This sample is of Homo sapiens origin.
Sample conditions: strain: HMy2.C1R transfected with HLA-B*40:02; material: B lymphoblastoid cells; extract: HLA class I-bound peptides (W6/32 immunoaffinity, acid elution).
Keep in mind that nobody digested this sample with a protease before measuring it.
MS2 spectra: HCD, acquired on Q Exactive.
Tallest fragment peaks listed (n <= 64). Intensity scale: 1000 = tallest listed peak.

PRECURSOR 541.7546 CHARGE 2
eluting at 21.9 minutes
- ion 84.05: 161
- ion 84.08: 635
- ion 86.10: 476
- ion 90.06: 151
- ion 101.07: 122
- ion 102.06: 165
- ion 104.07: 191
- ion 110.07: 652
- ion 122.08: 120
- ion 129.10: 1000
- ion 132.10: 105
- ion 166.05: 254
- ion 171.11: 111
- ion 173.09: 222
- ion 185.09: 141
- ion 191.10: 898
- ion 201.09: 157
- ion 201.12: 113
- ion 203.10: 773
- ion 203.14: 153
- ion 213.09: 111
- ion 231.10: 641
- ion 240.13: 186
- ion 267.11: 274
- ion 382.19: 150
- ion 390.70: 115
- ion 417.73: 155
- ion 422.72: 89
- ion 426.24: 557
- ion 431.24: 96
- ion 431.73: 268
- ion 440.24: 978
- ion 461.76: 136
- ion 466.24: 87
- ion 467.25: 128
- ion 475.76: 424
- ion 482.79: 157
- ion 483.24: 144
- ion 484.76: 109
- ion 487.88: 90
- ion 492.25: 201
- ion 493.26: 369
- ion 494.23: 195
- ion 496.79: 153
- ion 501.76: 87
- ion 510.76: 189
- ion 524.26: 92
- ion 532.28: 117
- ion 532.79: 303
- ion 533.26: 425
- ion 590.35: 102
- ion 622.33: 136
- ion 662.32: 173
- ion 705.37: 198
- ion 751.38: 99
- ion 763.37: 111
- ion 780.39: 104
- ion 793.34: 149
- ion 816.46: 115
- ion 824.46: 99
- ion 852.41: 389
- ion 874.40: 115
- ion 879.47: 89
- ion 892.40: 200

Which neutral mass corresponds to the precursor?
1081.495 Da; that is (m/z − 1.00728) times 2.

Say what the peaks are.
* 90.06 = y1
* 191.10 = y2
* 590.35 = y6
* 705.37 = y7
* 852.41 = y8
* 231.10 = b2
* 793.34 = b7
* 892.40 = b8
* 173.09 = y2-H2O
* 213.09 = b2-H2O
* 874.40 = b8-H2O
* 203.10 = a2
* 84.05 = imm E-H2O
* 84.08 = imm K-NH3
* 102.06 = imm E

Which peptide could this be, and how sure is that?
* TEM[+15.9949]DAKTVTA | 0.99

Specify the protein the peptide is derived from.
Prolyl 3-hydroxylase 2 (P3H2, Q8IVL5), residues 623 to 632.

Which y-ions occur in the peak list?
y1, y2, y6, y7 and y8.

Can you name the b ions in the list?
b2, b7 and b8.

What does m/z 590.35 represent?
The ion y6 accounts for m/z 590.35: the last 6 residues (AKTVTA), charge 1+.